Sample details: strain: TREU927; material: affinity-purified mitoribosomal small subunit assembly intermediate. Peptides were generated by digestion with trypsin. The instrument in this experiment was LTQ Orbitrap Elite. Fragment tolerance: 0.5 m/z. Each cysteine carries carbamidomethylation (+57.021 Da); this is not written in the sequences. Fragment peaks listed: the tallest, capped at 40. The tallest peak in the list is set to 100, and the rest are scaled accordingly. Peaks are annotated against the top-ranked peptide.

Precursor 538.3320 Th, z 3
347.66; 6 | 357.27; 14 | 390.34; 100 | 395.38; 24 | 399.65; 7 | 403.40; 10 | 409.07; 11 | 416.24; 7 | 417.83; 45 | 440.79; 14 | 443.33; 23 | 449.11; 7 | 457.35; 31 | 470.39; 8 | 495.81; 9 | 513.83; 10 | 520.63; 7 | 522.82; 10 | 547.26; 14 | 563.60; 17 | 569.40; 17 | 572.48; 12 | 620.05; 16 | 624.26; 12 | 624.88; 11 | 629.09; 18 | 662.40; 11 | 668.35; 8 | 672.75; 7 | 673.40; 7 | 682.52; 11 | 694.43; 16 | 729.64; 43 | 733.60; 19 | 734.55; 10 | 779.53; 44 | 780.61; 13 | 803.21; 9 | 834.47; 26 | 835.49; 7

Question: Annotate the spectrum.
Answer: 357.27 y3, 390.34 y7++, 417.83 b8++, 440.79 y8++, 457.35 b9-H2O++, 470.39 y4, 513.83 b10-H2O++, 522.82 b10++, 569.40 y5, 572.48 b11++, 620.05 b12-H2O++, 629.09 b12++, 662.40 b6, 668.35 b13-H2O++, 672.75 y13++, 682.52 y6, 779.53 y7, 780.61 y7 isotope, 834.47 b8, 835.49 b8 isotope

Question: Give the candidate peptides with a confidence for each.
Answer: RLTSFGATPLVLPLK (99%)

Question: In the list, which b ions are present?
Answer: b6, b8, b10, b11 and b12.

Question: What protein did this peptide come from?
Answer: LysM domain-containing protein (Tb05.45E22.300, Q57Z45), residues 528 to 542.

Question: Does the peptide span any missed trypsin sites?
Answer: 1, namely after R1.